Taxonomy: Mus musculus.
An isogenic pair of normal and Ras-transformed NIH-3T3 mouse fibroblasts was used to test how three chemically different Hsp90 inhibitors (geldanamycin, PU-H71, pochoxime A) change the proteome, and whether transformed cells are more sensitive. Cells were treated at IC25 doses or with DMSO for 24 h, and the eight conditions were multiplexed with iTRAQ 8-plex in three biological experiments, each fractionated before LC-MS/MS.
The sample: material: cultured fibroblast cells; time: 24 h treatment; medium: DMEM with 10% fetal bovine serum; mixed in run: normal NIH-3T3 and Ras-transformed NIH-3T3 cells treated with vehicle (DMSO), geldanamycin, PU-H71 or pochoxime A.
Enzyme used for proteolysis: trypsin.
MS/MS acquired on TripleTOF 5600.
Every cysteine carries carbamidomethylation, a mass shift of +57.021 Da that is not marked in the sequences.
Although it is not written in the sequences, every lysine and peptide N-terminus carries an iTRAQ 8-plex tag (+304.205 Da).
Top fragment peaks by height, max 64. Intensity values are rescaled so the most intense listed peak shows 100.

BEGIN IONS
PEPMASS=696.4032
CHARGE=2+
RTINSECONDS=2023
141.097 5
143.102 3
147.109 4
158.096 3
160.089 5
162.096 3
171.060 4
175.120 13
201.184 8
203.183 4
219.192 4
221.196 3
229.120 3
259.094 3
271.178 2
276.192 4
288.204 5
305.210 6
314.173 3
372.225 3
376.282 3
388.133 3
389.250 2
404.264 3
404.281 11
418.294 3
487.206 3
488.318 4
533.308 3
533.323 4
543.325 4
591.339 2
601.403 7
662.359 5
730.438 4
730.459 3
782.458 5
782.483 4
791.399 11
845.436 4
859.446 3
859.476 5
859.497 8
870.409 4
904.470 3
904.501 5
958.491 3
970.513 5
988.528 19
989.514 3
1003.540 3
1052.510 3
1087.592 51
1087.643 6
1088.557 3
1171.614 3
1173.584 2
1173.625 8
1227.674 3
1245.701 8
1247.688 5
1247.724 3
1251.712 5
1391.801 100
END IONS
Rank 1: VEEEIVTLR (very high)
Modifications: only the fixed ones; Chemical formula: C54[13C]7H106N15[15N]O20; Precursor mass error: -4.0 ppm; Matched intensity: 51%; Bond coverage: 8 of 8; Protein match: Tumor protein D54 (Tpd52l2, Q9CYZ2); Organism: Mus musculus
Marked peaks:
- y1, 175.120
- y2-NH3, 271.178
- y2, 288.204
- tag ion, 305.210
- y3-NH3, 372.225
- a1, 376.282
- internal EEE, 388.133
- y3, 389.250
- b1, 404.281
- y4, 488.318
- b2, 533.323
- y5, 601.403
- b3, 662.359
- y6, 730.438
- b4, 791.399
- y7, 859.497
- b5, 904.501
- y8-H2O, 970.513
- y8, 988.528
- precursor, 1391.801